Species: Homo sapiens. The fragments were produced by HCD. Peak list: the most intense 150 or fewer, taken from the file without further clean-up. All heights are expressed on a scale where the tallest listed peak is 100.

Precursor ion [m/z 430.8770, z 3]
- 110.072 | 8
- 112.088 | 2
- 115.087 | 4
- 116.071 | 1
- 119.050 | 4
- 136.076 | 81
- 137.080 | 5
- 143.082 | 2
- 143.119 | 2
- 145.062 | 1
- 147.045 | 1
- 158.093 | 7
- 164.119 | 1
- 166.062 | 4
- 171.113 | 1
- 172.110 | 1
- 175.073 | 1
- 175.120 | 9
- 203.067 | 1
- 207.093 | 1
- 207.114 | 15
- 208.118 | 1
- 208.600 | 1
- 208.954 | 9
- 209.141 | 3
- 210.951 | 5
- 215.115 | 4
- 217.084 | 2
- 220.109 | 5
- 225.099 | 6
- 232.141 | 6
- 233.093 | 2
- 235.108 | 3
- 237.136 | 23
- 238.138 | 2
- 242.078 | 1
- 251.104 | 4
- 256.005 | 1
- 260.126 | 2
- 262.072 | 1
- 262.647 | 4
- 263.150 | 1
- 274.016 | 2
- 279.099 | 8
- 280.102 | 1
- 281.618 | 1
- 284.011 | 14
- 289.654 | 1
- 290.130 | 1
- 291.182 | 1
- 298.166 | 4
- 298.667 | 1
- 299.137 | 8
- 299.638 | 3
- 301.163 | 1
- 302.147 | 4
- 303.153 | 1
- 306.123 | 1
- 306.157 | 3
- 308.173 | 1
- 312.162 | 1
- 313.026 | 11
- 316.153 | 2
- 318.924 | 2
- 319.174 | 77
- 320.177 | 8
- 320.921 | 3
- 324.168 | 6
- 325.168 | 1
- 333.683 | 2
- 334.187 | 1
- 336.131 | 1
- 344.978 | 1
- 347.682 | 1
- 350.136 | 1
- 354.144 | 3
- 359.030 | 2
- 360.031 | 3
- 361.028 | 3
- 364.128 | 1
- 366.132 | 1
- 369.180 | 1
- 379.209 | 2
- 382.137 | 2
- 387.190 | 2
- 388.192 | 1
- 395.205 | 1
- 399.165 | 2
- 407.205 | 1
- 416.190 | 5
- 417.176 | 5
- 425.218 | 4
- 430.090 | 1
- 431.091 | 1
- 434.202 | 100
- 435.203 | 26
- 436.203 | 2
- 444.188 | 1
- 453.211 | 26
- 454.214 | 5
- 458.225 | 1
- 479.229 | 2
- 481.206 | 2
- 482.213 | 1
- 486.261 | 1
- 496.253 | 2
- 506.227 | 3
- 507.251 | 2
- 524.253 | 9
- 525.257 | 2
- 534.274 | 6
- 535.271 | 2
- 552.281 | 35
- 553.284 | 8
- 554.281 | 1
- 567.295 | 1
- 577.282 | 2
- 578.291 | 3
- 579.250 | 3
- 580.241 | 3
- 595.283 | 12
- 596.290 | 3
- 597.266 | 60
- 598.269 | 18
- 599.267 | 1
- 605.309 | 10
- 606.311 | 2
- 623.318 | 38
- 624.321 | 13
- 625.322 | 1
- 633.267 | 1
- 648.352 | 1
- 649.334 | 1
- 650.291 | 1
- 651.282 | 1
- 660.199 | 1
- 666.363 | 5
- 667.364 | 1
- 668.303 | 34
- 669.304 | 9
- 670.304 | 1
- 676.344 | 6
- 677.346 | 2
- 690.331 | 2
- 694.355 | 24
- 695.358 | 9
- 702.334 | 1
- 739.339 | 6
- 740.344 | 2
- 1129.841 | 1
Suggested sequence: VHSEVAAYDSGR - high, 99%
Molecular formula: C54H83N17O20
Precursor mass error: +7.1 ppm
Matched intensity: 83%
Bonds covered: 10 of 11
Protein match: TOX high mobility group box family member 2 (TOX2, Q96NM4)
Protein positions: 151-162
Organism: Homo sapiens
Neutral mass: 1289.609 Da
Fragment matches: imm. H (110.072) | imm. R-NH3 (112.088) | internal AA-CO (115.087) | imm. Y (136.076) | imm. Y iso1 (137.080) | internal AA (143.082) | internal VA-CO (143.119) | internal SG (145.062) | y1-NH3 (158.093) | internal VA (171.113) | internal DS-CO (175.073) | y1 (175.120) | internal DS (203.067) | internal AY-CO (207.114) | internal AY-CO iso1 (208.118) | y4-H2O++ (208.600) | a2 (209.141) | y2-NH3 (215.115) | internal SE (217.084) | internal HS (225.099) | y2 (232.141) | internal AY (235.108) | b2 (237.136) | b2 iso1 (238.138) | internal YD-CO (251.104) | internal YD (279.099) | internal YD iso1 (280.102) | y5-H2O++ (290.130) | y5++ (299.137) | y5++ iso1 (299.638) | y3-H2O (301.163) | y3-NH3 (302.147) | y3-NH3 iso1 (303.153) | b3-H2O (306.157) | b6++ (312.162) | internal SEV (316.153) | y3 (319.174) | y3 iso1 (320.177) | b3 (324.168) | b3 iso1 (325.168) | internal HSE-H2O (336.131) | b7++ (347.682) | internal AYD (350.136) | internal HSE (354.144) | internal YDS (366.132) | internal SEVA (387.190) | internal SEVA iso1 (388.192) | y4-H2O (416.190) | y4-NH3 (417.176) | a4 (425.218) | y4 (434.202) | y4 iso1 (435.203) | y4 iso2 (436.203) | b4 (453.211) | b4 iso1 (454.214) | b5-H2O (534.274) | b5 (552.281) | b5 iso1 (553.284) | y5-H2O (579.250) | y5-NH3 (580.241) | y5 (597.266) | y5 iso1 (598.269) | y5 iso2 (599.267) | b6-H2O (605.309) | b6-H2O iso1 (606.311) | b6 (623.318) | b6 iso1 (624.321) | b6 iso2 (625.322) | y6-H2O (650.291) | y6-NH3 (651.282) | a7 (666.363) | a7 iso1 (667.364) | y6 (668.303) | y6 iso1 (669.304) | y6 iso2 (670.304) | b7-H2O (676.344) | b7-H2O iso1 (677.346) | b7 (694.355) | b7 iso1 (695.358) | y7 (739.339) | y7 iso1 (740.344)